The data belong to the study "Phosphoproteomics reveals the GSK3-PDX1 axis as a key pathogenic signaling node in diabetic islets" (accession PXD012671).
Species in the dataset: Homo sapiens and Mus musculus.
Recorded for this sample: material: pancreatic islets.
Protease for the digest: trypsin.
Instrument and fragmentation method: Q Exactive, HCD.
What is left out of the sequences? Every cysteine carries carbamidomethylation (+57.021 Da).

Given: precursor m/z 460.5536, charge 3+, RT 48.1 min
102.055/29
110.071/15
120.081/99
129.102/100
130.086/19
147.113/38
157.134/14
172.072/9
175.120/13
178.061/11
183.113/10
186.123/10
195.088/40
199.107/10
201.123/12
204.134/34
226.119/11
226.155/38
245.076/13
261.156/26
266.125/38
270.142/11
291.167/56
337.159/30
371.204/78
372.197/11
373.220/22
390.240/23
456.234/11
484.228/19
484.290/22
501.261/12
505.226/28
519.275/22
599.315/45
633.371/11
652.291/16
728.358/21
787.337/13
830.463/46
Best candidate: RVDIDEFDENK - 0.99
PTMs: none
Calculated mass: 1378.6365 Da
Precursor error: +1.8 ppm
Intensity explained: 48%
Bonds covered: 7 of 10
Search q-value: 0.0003
Observed mass: 1378.639 Da
Ions assigned: 102.055 (immonium E), 120.081 (b2-NH3^2+), 129.102 (y1-H2O), 130.086 (y1-NH3), 147.113 (y1), 261.156 (y2), 371.204 (b3), 484.290 (b4), 505.226 (y4), 599.315 (b5), 652.291 (y5), 728.358 (b6)
Probably co-isolated: GHAAFTSDPKPTIEVSGK (4+, m/z 461.24): 195.088 (b2), 204.134 (y2), 266.125 (b3), 291.167 (y3), 337.159 (b4), 484.228 (b5), 519.275 (y5), 787.337 (b8), 830.463 (y8)